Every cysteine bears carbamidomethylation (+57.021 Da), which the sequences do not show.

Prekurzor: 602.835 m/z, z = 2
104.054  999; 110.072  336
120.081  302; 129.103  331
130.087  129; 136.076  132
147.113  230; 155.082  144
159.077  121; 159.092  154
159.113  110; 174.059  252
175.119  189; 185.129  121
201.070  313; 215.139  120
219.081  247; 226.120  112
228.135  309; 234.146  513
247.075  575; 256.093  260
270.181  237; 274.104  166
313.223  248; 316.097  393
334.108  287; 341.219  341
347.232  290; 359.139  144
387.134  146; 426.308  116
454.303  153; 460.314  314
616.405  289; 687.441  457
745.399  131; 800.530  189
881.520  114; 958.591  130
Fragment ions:
147.113	y1 +K
234.146	y2 +S
347.232	y3 +L
460.314	y4 +L
616.405	y6 +GV
687.441	y7 +A
800.530	y8 +L
958.591	y10 +SA
247.075	b2 +MD
334.108	b3 +S
129.103	y1-H2O
130.087	y1-NH3
316.097	b3-H2O
387.134	b4-H2O
219.081	a2
159.077	internal SA
185.129	internal AL
228.135	internal AGV
256.093	internal DSA-H2O
270.181	internal GVL
274.104	internal DSA
341.219	internal LAGV
104.054	immonium M
Top candidate: MDSALAGVLLSK
Posterior probability: 99%
Calculated monoisotopic mass: 1203.6533 Da
Backbone bonds with an ion: 9 of 11
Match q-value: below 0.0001
Protein match: Small-subunit processome Utp12 domain-containing protein (NCU08421, Q7SBY7)
Species: Neurospora crassa

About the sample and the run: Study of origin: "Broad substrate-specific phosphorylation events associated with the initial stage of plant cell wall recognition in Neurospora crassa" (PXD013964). This sample is of Neurospora crassa origin. The sample: strain: FGSC 2489; genotype: wild type; medium: Vogel's salts, pre-grown on 2% sucrose; treatment: D-xylose; dose: 2 mM; time: 2 minute. Digestion was done with trypsin. Instrument = Q Exactive.